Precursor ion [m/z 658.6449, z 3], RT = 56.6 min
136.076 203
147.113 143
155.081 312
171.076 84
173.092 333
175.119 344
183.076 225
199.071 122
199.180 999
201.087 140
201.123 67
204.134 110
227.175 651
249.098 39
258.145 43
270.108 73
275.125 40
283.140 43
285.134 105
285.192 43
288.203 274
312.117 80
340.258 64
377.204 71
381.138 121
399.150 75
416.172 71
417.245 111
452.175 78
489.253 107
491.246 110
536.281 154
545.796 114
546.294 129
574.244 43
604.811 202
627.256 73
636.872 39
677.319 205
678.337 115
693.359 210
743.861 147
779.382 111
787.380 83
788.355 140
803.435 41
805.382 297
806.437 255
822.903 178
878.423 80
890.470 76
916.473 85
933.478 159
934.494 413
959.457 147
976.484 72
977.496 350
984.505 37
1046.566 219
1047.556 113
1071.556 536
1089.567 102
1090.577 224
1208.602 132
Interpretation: EAESAMFHHQLFEELR
Reliability: 99%
Lower-ranked matches: none
Modifications: none
Calculated mass: 1972.9101 Da
Share of listed intensity explained: 42%
Backbone bonds with an ion: 14 of 15
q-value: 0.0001
Protein's organism: Dreissena polymorpha
Neutral mass: 1972.913 Da
Order not fixed by the main ion series: E1-A2
Identified fragments: 173.09 (a(2)); 175.12 (y(1)); 183.08 (b(2)-18); 201.09 (b(2)); 275.13 (HH internal); 285.13 (FH internal); 288.20 (y(2)); 312.12 (b(3)-18); 399.15 (b(4)-18); 416.17 (MFH internal); 417.25 (y(3)); 536.28 (y(8)^2); 546.29 (y(4)); 604.81 (y(9)^2); 678.34 (y(10)^2); 693.36 (y(5)); 743.86 (y(11)^2); 779.38 (y(12)^2); 806.44 (y(6)); 822.90 (y(13)^2); 878.42 (y(14)-18^2); 934.49 (y(7)); 1071.56 (y(8)); 1208.60 (y(9))

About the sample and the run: Sample organism: Dreissena polymorpha. Proteins were proteolysed with trypsin. Instrument | Q Exactive HF.